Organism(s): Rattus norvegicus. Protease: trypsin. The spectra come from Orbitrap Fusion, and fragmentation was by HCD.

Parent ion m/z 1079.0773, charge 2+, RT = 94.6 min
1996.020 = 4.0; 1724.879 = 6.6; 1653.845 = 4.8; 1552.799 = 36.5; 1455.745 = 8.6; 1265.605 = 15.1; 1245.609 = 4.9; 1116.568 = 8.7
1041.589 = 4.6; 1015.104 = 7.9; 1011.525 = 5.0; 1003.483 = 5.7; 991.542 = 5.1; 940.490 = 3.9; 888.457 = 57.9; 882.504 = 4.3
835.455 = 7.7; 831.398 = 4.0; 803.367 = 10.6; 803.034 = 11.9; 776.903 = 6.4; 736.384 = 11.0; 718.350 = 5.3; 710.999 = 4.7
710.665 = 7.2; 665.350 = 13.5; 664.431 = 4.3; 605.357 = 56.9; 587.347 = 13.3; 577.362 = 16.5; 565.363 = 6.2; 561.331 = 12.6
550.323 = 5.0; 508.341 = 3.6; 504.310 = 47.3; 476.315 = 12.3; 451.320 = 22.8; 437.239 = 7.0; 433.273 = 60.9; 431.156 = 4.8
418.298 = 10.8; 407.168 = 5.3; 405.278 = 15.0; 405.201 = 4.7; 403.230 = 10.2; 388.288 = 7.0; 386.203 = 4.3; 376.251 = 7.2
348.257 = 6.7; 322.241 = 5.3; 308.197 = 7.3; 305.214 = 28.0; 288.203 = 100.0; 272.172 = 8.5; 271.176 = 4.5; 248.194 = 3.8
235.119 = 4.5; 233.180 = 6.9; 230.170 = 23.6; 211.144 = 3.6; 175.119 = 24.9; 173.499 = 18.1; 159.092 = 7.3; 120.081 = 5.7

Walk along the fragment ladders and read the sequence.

The precursor is at m/z 1079.0773, its charge is 2+, and its neutral mass is 2156.140 Da.

Here is the y series, read from the C-terminus and starting from water plus a proton (19.018):
y1 175.119: +156.101 = R
y2 288.203: +113.084 = L/I
y3 403.230: +115.027 = D
y5 718.350: +315.120 = a gap that could be E + W
y7 888.457: +170.107 = a gap that could be A + V, or G + L/I
y8 1003.483: +115.026 = D
y9 1116.568: +113.085 = L/I
y10 1245.609: +129.041 = E
y12 1455.745: +210.136 = a gap that could be L/I + P
y13 1552.799: +97.054 = P
y14 1653.845: +101.046 = T
y15 1724.879: +71.034 = A
From the final y ion to the whole peptide (MH+): 432.27 = Q with the terminal +304.21

The b series is read from the N-terminus and starts from a proton (1.007):
b1 433.273: +432.266 = Q with the terminal +304.21
b2 504.310: +71.037 = A
b3 605.357: +101.047 = T
b 1041.589: +436.232 = residues left unassigned

From these steps alone: [TMTpro]-QATP[210.136]ELD[170.107][315.120]DLR. L stands for leucine or isoleucine, which have the same mass.

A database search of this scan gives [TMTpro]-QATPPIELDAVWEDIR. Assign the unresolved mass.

The gap of 210.136 is PI, calculated 210.137.
The gap of 170.107 is AV, calculated 170.106.
The gap of 315.120 is WE, calculated 315.122.
Calculated mass 2156.144 Da; observed 2156.140 Da.

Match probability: 99%
Assigned peaks:
175.119 → y1
288.203 → y2
403.230 → y3
718.350 → y5
888.457 → y7
1003.483 → y8
1116.568 → y9
1245.609 → y10
1455.745 → y12
1552.799 → y13
776.903 → y13 2+
1653.845 → y14
1724.879 → y15
433.273 → b1
504.310 → b2
605.357 → b3
1041.589 → b7
271.176 → y2-NH3
386.203 → y3-NH3
587.347 → b3-H2O
405.278 → a1
476.315 → a2
577.362 → a3
211.144 → internal PI
308.197 → internal PPI
431.156 → internal WED
437.239 → internal PPIE
550.323 → internal PPIEL
665.350 → internal PPIELD
159.092 → Imm-W
305.214 → tag ion